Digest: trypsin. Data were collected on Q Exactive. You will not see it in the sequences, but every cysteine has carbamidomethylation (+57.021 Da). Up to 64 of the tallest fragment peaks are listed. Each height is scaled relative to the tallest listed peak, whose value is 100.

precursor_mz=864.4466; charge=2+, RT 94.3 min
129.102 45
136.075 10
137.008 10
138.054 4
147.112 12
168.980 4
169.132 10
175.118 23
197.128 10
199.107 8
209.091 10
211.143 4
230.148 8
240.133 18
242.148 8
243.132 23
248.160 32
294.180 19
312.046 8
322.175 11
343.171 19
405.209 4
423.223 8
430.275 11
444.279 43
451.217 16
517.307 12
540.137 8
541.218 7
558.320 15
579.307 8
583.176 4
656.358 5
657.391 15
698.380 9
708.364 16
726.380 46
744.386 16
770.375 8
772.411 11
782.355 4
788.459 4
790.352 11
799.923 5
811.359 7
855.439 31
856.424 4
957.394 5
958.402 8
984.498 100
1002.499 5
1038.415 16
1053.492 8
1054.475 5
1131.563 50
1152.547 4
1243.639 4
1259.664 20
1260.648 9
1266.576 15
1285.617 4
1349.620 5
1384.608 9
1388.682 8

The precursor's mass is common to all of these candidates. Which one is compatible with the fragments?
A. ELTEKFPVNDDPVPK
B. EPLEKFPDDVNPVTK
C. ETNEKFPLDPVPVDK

B

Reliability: 0.99
Assignments:
  129.102 y1-18
  147.112 y1
  169.132 PV-28 internal
  197.128 PV internal
  199.107 a2
  209.091 b2-18
  211.143 PL internal
  230.148 y2-18
  243.132 LE internal
  248.160 y2
  322.175 b3-18
  405.209 EKF internal
  444.279 y4
  451.217 b4-18
  558.320 y5
  579.307 b5-18
  657.391 y6
  726.380 b6-18
  744.386 b6
  772.411 y7
  799.923 y14^2
  855.439 parent-18^2
  984.498 y9
  1053.492 b9-18
  1054.475 b9-17
  1131.563 y10
  1152.547 b10-18
  1259.664 y11
  1266.576 b11-18
  1388.682 y12